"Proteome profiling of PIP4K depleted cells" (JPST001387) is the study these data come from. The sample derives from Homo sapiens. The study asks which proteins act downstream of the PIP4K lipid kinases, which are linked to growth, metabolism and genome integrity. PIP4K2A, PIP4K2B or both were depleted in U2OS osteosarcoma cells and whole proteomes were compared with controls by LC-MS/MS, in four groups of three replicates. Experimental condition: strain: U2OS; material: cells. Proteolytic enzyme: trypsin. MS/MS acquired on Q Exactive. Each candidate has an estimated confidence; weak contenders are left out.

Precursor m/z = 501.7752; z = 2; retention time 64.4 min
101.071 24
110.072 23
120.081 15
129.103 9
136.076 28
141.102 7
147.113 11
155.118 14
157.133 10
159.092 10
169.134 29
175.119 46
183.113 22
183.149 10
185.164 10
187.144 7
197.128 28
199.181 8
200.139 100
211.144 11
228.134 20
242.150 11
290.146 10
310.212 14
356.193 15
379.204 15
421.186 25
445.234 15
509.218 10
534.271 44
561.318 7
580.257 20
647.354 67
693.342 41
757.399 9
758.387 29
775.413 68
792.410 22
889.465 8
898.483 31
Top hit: NLQLLMDR
Certainty: very high
Mods: none | Molecular formula: C42H75N13O13S | Share of listed intensity explained: 54% | Bonds covered: 6 of 7 | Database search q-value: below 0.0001 | From protein: Eukaryotic translation initiation factor 3 subunit H (EIF3H, O15372) | Protein positions: 242-249 | Organism: Homo sapiens | Neutral mass: 1001.536 Da | Order taken from the database: N1-L2
Peaks accounted for:
- 175.119: y1
- 290.146: y2
- 421.186: y3
- 534.271: y4
- 647.354: y5
- 775.413: y6
- 228.134: b2
- 356.193: b3
- 757.399: y6-H2O
- 758.387: y6-NH3
- 379.204: y6-H2O++
- 200.139: a2
- 242.150: LQ internal
- 101.071: Q immonium